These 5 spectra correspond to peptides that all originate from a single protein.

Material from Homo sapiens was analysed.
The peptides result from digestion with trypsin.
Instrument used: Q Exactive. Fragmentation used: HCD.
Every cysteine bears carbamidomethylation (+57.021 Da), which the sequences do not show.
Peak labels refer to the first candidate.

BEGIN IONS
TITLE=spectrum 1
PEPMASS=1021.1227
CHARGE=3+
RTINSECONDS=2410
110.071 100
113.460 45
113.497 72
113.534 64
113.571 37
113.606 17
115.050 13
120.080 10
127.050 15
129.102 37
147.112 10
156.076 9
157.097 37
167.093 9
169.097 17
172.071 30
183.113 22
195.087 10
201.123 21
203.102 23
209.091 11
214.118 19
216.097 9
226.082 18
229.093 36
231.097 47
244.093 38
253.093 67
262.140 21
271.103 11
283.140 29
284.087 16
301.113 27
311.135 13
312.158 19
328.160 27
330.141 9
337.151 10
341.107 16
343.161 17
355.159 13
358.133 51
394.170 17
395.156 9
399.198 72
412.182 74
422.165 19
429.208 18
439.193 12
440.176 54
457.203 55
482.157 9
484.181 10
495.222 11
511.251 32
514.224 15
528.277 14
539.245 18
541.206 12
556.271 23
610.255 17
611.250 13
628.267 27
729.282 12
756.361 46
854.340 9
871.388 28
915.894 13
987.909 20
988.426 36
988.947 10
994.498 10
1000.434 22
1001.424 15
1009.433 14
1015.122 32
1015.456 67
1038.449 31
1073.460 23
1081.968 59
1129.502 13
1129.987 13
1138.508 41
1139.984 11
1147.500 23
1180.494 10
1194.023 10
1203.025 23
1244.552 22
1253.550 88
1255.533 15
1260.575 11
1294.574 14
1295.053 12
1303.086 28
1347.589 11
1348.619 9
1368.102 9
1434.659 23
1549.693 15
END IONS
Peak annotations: 147.112 -> y1+ | 262.140 -> y2+ | 399.198 -> y3+ | 514.224 -> y4+ | 628.267 -> y5+ | 756.361 -> y6+ | 871.388 -> y7+ | 1000.434 -> y8+ | 1147.500 -> y9+ | 1260.575 -> y10+ | 1434.659 -> y12+ | 915.894 -> y16++ | 1038.449 -> y19++ | 1081.968 -> y20++ | 1138.508 -> y21++ | 1203.025 -> y22++ | 1253.550 -> y23++ | 1303.086 -> y24++ | 157.097 -> b2+ | 214.118 -> b3+ | 328.160 -> b4+ | 457.203 -> b5+ | 556.271 -> b6+ | 610.255 -> y5-H2O+ | 1129.987 -> y21-NH3++ | 1194.023 -> y22-H2O++ | 1244.552 -> y23-H2O++ | 1294.574 -> y24-NH3++ | 311.135 -> b4-NH3+ | 439.193 -> b5-H2O+ | 440.176 -> b5-NH3+ | 539.245 -> b6-NH3+ | 129.102 -> a2+ | 429.208 -> a5+ | 528.277 -> a6+ | 1015.122 -> precursor-H2O+++ | 1015.456 -> precursor-NH3+++ | 115.050 -> internal GG | 167.093 -> internal GH-CO | 172.071 -> internal GN | 183.113 -> internal VT-H2O | 195.087 -> internal GH | 201.123 -> internal VT | 203.102 -> internal TE-CO | 216.097 -> internal NE-CO | 226.082 -> internal NE-H2O | 229.093 -> internal GGN | 231.097 -> internal TE | 244.093 -> internal NE | 253.093 -> internal HD | 301.113 -> internal GNE | 343.161 -> internal NEV | 358.133 -> internal GGNE | 110.071 -> immonium H | 120.080 -> immonium F
Rank 1: VGGNEVTELSTGSSGHDSSLFEDKNDHDK (near certain, 99%)

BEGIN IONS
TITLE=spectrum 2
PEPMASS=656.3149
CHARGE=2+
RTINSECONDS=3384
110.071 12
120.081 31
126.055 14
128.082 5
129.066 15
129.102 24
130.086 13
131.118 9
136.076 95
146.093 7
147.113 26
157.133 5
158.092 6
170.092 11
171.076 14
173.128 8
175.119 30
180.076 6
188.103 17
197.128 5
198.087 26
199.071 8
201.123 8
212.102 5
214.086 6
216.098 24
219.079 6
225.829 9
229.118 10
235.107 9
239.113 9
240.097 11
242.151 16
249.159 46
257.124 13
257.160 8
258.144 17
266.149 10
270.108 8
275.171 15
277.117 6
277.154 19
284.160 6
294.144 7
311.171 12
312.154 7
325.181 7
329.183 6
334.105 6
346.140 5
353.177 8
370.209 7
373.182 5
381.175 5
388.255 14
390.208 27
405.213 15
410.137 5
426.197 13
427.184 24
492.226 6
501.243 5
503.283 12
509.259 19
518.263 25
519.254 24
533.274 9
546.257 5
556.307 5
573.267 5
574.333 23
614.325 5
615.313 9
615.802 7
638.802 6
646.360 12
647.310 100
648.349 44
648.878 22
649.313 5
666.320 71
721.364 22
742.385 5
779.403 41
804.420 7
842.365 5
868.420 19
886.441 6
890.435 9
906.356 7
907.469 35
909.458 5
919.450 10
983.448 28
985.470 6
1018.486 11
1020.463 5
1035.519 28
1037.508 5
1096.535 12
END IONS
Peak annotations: 147.113 -> y1+ | 275.171 -> y2+ | 388.255 -> y3+ | 503.283 -> y4+ | 868.420 -> y7+ | 983.448 -> y8+ | 492.226 -> y8++ | 1096.535 -> y9+ | 216.098 -> b2+ | 329.183 -> b3+ | 129.102 -> y1-H2O+ | 130.086 -> y1-NH3+ | 257.160 -> y2-H2O+ | 258.144 -> y2-NH3+ | 556.307 -> y5-H2O+ | 804.420 -> y7-CH4SO+ | 919.450 -> y8-CH4SO+ | 198.087 -> b2-H2O+ | 199.071 -> b2-NH3+ | 311.171 -> b3-H2O+ | 312.154 -> b3-NH3+ | 426.197 -> b4-H2O+ | 427.184 -> b4-NH3+ | 573.267 -> b5-H2O+ | 188.103 -> a2+ | 647.310 -> precursor-H2O++ | 334.105 -> internal M[Oxidation]AD | 410.137 -> internal DFM[Oxidation] | 120.081 -> immonium F
Rank 1: QSIDFM[Oxidation]ADLQK (near certain, 99%)
Another precursor seems to contribute: YLQQIFESQR, charge 2, m/z 656.34; its peaks: 175.119 -> y1+ | 277.154 -> b2+ | 390.208 -> y3+ | 405.213 -> b3+ | 519.254 -> y4+ | 533.274 -> b4+ | 646.360 -> b5+ | 666.320 -> y5+ | 779.403 -> y6+ | 907.469 -> y7+ | 1035.519 -> y8+

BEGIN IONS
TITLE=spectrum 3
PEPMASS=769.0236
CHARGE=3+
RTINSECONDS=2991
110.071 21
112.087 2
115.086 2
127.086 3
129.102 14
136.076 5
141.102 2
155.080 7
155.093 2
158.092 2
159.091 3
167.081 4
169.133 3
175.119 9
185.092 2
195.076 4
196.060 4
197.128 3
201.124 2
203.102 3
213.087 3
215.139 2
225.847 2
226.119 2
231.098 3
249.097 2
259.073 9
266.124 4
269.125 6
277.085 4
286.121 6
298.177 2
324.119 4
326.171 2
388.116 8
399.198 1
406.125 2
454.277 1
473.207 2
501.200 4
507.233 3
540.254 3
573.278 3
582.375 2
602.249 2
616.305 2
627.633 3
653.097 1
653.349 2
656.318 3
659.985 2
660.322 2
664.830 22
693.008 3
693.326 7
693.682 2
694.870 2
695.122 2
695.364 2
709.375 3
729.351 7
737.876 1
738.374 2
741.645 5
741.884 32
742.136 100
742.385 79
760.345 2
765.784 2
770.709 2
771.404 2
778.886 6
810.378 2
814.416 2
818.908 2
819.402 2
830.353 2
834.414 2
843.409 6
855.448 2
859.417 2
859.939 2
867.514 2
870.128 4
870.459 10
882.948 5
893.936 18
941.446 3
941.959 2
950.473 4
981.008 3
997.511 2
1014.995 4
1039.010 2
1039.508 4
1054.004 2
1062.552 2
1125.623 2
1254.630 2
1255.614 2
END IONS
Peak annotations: 175.119 -> y1+ | 616.305 -> y11++ | 664.830 -> y12++ | 729.351 -> y13++ | 778.886 -> y14++ | 843.409 -> y15++ | 893.936 -> y16++ | 950.473 -> y17++ | 1014.995 -> y18++ | 277.085 -> b2+ | 406.125 -> b3+ | 158.092 -> y1-NH3+ | 656.318 -> y12-NH3++ | 941.959 -> y17-NH3++ | 213.087 -> b2-CH4SO+ | 259.073 -> b2-H2O+ | 388.116 -> b3-H2O+ | 501.200 -> b4-H2O+ | 602.249 -> b5-H2O+ | 830.353 -> b7-H2O+ | 326.171 -> internal VEP | 112.087 -> immonium R-NH3
Rank 1: EM[Oxidation]EITEVEPPGRLDSSTQDR (near certain, 99%)

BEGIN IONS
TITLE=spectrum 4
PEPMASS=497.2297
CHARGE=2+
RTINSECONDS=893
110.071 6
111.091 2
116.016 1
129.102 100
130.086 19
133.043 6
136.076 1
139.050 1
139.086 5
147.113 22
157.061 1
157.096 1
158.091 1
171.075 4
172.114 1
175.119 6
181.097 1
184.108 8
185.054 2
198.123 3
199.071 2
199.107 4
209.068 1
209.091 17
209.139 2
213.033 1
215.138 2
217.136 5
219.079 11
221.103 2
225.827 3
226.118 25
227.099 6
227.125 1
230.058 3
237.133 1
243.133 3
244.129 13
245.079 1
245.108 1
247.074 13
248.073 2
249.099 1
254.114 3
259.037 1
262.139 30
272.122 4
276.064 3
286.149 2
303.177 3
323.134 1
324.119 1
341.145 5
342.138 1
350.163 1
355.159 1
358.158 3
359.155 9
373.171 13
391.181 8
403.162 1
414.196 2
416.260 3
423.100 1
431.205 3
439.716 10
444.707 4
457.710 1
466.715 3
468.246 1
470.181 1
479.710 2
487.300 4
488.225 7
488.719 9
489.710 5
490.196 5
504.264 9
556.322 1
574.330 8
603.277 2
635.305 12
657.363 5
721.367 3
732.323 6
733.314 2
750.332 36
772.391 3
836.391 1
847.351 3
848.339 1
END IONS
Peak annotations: 147.113 -> y1+ | 262.139 -> y2+ | 391.181 -> y3+ | 504.264 -> y4+ | 635.305 -> y5+ | 750.332 -> y6+ | 439.716 -> y7++ | 244.129 -> b2+ | 359.155 -> b3+ | 490.196 -> b4+ | 603.277 -> b5+ | 732.323 -> b6+ | 847.351 -> b7+ | 129.102 -> y1-H2O+ | 130.086 -> y1-NH3+ | 373.171 -> y3-H2O+ | 431.205 -> y7-NH3++ | 226.118 -> b2-H2O+ | 227.099 -> b2-NH3+ | 341.145 -> b3-H2O+ | 488.225 -> precursor-H2O++ | 488.719 -> precursor-NH3++ | 215.138 -> internal LE-CO | 219.079 -> internal DM-CO | 243.133 -> internal LE | 247.074 -> internal DM | 358.158 -> internal LED
Rank 1: DKDMLEDK (near certain, 99%)

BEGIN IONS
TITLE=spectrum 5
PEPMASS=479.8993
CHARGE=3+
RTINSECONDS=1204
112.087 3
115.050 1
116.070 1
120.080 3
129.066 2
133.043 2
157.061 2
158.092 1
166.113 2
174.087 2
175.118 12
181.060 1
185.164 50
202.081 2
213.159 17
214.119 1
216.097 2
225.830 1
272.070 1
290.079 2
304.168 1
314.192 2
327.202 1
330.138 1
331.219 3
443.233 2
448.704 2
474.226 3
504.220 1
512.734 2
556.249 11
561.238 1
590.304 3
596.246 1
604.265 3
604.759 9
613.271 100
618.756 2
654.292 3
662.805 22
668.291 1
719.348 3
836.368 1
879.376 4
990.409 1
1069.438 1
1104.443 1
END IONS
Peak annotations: 175.118 -> y1+ | 331.219 -> y2+ | 166.113 -> y2++ | 304.168 -> y4++ | 448.704 -> y6++ | 512.734 -> y7++ | 556.249 -> y8++ | 613.271 -> y9++ | 662.805 -> y10++ | 213.159 -> b2+ | 327.202 -> b3+ | 158.092 -> y1-NH3+ | 314.192 -> y2-NH3+ | 443.233 -> y3-NH3+ | 590.304 -> y4-NH3+ | 719.348 -> y5-NH3+ | 879.376 -> y6-NH3+ | 504.220 -> y7-NH3++ | 604.265 -> y9-H2O++ | 604.759 -> y9-NH3++ | 654.292 -> y10-NH3++ | 185.164 -> a2+ | 474.226 -> precursor-NH3+++ | 174.087 -> internal NS-CO | 202.081 -> internal NS | 214.119 -> internal VN | 216.097 -> internal SQ | 272.070 -> internal CE-H2O | 290.079 -> internal CE | 330.138 -> internal NSQ | 112.087 -> immonium R-NH3 | 120.080 -> immonium F | 133.043 -> immonium C(cam)
Rank 1: LVNSQCEFERR (near certain, 99%)

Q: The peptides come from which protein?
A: Bromodomain-containing protein 7 (BRD7, Q9NPI1).

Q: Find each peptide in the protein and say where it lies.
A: VGGNEVTELSTGSSGHDSSLFEDKNDHDK (29-57), QSIDFMADLQK (242-252), DKDMLEDK (298-305), LVNSQCEFERR (333-343), EMEITEVEPPGRLDSSTQDR (498-517).

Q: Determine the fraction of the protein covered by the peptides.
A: 12% (79 of 651 residues).